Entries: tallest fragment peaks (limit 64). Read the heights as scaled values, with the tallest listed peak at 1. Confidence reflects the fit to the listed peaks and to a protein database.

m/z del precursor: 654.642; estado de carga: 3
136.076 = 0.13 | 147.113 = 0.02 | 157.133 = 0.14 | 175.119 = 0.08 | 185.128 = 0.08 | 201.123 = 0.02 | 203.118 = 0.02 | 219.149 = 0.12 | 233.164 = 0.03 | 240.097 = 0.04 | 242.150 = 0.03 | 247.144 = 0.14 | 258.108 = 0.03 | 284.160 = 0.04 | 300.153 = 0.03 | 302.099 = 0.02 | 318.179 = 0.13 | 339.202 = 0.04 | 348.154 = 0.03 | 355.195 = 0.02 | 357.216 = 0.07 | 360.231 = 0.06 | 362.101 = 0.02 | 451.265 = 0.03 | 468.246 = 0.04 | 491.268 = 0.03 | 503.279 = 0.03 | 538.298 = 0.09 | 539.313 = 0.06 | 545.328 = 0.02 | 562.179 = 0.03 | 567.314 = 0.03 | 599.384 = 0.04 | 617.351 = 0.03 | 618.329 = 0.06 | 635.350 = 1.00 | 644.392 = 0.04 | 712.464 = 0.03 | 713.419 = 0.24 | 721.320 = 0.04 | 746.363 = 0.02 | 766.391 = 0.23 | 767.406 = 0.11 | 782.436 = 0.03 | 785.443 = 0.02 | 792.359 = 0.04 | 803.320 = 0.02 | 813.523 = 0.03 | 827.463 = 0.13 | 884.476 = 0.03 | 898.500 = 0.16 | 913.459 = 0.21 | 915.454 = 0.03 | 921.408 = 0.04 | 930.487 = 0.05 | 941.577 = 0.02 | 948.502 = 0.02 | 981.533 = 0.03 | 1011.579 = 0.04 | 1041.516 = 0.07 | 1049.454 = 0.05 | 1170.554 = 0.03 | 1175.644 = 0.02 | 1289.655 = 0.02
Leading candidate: VFIMDDAEQFMPSYLR, 99%
Modifications: none
Calculated monoisotopic mass: 1960.9063 Da
Explained intensity: 59%
Cleavages seen: 12 of 15
Neutral mass: 1960.904 Da
Order taken from the database: V1-F2, Y14-L15
Marked peaks: y5 = 635.350, y6 = 766.391, y7 = 913.459, b2 = 247.144, immonium Y = 136.076, y5²⁺ = 318.179, a2 = 219.149, y4 = 538.298, y1 = 175.119, y8 = 1041.516, y5-NH3 = 618.329, b3 = 360.231, b9 = 1049.454, b7 = 792.359, b6 = 721.320, b8 = 921.408, EQ-H2O internal = 240.097, y3 = 451.265, y9 = 1170.554, EQ internal = 258.108, b4 = 491.268, PSY internal = 348.154, MDD internal = 362.101, DDA internal = 302.099

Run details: Sample conditions: organism: unclassified Chromatiaceae bacterium; strain: isolate SS13; material: cells. Enzymatic digestion was performed using trypsin. Run on Q Exactive HF.